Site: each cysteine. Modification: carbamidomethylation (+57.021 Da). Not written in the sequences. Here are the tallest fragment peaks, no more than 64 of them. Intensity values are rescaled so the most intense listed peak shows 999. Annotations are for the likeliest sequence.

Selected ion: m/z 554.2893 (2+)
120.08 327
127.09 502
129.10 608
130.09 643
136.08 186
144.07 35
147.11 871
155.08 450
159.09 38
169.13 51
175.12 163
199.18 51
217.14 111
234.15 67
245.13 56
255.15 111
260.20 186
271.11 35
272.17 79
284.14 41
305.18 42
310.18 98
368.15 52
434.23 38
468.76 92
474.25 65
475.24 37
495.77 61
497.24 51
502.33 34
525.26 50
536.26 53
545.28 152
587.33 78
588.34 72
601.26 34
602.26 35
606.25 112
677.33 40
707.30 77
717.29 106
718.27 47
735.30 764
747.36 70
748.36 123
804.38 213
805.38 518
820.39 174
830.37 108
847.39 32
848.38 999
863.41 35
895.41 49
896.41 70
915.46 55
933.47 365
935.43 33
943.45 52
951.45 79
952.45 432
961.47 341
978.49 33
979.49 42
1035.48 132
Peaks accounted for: {"129.10": "y1-H2O", "130.09": "y1-NH3", "136.08": "imm. Y", "144.07": "a1", "147.11": "y1", "260.20": "y2", "368.15": "b5++", "468.76": "y7++", "502.33": "y4", "545.28": "parent-H2O++", "606.25": "b4", "707.30": "a5", "717.29": "b5-H2O", "718.27": "b5-NH3", "735.30": "b5", "820.39": "a6", "830.37": "b6-H2O", "848.38": "b6", "933.47": "a7", "943.45": "b7-H2O", "961.47": "b7"}
Sequence: (ac)-EYRDELIK
Chance of being right: 40%
Lower-ranked matches: anything else (prob. 60%)
Observed mass: 1106.564 Da

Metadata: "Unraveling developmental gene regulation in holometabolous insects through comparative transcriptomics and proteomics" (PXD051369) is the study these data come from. organism=Bombyx mori. Sample details: material: whole animal; time: pupa, day 3 post-pupation; stage: pupa. Proteins were subjected to digestion with trypsin. Acquired on Orbitrap Exploris 480 with HCD.